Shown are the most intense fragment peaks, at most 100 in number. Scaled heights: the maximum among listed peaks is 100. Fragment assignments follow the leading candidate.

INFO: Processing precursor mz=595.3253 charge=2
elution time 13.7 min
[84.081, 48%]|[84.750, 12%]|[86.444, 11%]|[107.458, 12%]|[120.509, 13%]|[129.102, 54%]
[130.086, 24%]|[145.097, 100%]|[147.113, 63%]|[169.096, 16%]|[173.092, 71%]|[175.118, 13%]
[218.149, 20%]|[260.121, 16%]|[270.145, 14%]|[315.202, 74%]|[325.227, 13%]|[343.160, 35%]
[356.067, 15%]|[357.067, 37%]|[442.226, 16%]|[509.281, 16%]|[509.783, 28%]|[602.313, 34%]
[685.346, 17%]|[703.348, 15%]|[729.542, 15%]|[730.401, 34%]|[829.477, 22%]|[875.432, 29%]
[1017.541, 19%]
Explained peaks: y1 147.113, y2 218.149, y3 315.202, y6 602.313, y7 730.401, y8 829.477, y10 1017.541, y10++ 509.281, b2 173.092, b3 260.121, b7 703.348, b9 875.432, y1-H2O 129.102, y1-NH3 130.086, b4-H2O 343.160, b5-H2O 442.226, b7-H2O 685.346, a2 145.097, internal-AP 169.096, internal-TAP 270.145, immonium K-NH3 84.081
Sequence: TASTVKDTAPAK
Est. probability: 0.99
Formula: C50H88N14O19; Theoretical neutral mass: 1188.6350 Da; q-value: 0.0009; Source protein: Ricin-type beta-trefoil lectin domain protein (HMP0721_0571, E6MEY8); Protein positions: 180-191; Precursor neutral mass: 1188.636 Da

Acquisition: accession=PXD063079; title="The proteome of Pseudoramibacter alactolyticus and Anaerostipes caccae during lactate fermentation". The study covers Anaerostipes caccae and Pseudoramibacter alactolyticus. Sample details: material: cells; time: mid-exponential phase. Digestion was done with trypsin. Setup: Q Exactive, HCD.